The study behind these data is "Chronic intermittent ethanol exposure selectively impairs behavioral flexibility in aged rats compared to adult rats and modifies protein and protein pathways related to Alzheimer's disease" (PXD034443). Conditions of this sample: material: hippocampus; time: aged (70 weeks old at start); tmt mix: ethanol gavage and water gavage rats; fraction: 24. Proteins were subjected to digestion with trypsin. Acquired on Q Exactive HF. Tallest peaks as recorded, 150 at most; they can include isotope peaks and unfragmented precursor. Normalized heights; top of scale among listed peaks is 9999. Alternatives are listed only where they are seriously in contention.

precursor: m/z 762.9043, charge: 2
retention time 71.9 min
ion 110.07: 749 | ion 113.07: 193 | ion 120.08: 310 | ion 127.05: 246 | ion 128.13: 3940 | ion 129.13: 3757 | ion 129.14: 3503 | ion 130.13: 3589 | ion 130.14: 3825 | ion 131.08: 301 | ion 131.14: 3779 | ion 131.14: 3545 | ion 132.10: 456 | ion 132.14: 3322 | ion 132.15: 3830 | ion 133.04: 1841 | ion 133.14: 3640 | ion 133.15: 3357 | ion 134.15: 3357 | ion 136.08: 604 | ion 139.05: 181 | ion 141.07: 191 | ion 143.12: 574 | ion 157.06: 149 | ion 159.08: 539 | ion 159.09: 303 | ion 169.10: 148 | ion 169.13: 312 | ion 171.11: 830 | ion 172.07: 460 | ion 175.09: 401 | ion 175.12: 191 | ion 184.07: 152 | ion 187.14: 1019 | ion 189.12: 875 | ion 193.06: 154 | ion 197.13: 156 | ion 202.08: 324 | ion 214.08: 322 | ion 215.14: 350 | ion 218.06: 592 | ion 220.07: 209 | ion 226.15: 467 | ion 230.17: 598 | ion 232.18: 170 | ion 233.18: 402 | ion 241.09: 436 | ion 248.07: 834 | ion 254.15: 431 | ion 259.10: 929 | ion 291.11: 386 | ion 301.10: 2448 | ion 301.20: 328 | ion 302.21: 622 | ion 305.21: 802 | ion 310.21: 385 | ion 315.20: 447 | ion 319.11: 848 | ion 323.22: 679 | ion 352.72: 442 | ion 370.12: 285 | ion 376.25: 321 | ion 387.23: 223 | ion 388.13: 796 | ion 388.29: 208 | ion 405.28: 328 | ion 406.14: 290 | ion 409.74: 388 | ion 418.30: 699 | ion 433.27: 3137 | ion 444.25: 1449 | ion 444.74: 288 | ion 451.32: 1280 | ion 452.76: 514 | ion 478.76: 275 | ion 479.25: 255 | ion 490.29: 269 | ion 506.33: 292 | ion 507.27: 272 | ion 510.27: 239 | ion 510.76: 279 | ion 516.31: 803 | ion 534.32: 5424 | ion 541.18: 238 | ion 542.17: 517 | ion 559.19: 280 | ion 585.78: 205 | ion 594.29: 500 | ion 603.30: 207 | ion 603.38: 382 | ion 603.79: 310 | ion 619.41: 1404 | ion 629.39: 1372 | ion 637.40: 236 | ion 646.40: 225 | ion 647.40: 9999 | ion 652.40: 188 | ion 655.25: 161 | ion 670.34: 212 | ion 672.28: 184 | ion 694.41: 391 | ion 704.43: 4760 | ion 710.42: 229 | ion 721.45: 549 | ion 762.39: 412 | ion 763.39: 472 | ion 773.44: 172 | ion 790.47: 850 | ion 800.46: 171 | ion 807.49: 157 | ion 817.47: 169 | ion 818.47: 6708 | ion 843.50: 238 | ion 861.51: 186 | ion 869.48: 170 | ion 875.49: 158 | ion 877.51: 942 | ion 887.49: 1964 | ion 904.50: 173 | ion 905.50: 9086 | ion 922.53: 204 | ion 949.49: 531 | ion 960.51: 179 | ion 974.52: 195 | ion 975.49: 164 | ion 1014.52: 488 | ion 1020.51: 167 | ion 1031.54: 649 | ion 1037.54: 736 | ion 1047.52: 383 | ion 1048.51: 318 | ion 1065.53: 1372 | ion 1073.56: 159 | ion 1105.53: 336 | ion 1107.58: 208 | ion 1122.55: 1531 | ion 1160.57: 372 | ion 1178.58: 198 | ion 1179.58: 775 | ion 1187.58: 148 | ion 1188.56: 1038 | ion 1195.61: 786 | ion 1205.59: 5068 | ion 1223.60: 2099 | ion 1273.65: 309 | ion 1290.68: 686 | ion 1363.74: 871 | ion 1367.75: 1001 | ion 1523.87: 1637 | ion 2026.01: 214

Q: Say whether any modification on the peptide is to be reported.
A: Yes, this peptide carries a TMTpro tag on the N-terminus and carbamidomethylation on C7.

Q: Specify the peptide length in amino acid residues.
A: It contains 12 residues.

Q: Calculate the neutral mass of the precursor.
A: 1523.794 Da = 2 × (m/z − 1.00728).

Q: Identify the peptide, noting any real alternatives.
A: (tmtpro)-QTIGNSC(cam)GTIGL (secure)

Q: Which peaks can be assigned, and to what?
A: 128.13 (reporter ion); 129.13 (reporter ion); 129.14 (reporter ion); 130.13 (reporter ion); 130.14 (reporter ion); 131.08 (int(GT-CO)); 131.14 (reporter ion); 131.14 (reporter ion); 132.14 (reporter ion); 132.15 (reporter ion); 133.04 (imm. C(cam)); 133.14 (reporter ion); 133.15 (reporter ion); 134.15 (reporter ion); 141.07 (int(GT-H2O)); 159.08 (int(GT)); 171.11 (y2-H2O+); 172.07 (int(GN)); 184.07 (int(NS-H2O)); 187.14 (int(TI-CO)); 189.12 (y2+); 197.13 (int(TI-H2O)); 202.08 (int(NS)); 215.14 (int(TI)); 218.06 (int(C(cam)G)); 220.07 (int(SC(cam)-CO)); 241.09 (int(GNS-H2O)); 248.07 (int(SC(cam))); 259.10 (int(GNS)); 301.10 (int(C(cam)GT-H2O)); 302.21 (y3+); 305.21 (intact tag); 319.11 (int(C(cam)GT)); 405.28 (a1+); 406.14 (int(SC(cam)GT)); 433.27 (b1+); 506.33 (a2+); 516.31 (b2-H2O+); 534.32 (b2+); 619.41 (a3+); 629.39 (b3-H2O+); 647.40 (b3+); 704.43 (b4+); 790.47 (a5+); 800.46 (b5-H2O+); 818.47 (b5+); 877.51 (a6+); 887.49 (b6-H2O+); 905.50 (b6+); 1037.54 (a7+); 1047.52 (b7-H2O+); 1048.51 (b7-NH3+); 1065.53 (b7+); 1105.53 (b8-NH3+); 1122.55 (b8+); 1195.61 (a9+); 1205.59 (b9-H2O+); 1223.60 (b9+)

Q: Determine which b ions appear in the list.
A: b1, b2, b3, b4, b5, b6, b7, b8 and b9.

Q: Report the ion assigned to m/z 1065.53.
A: It is b7+ at m/z 1065.53: the first 7 residues (QTIGNSC), charge 1+.

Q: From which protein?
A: Ubiquitin carboxyl-terminal hydrolase isozyme L1 (Uchl1, Q00981), residues 84 to 95.

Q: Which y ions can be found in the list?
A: y2 and y3.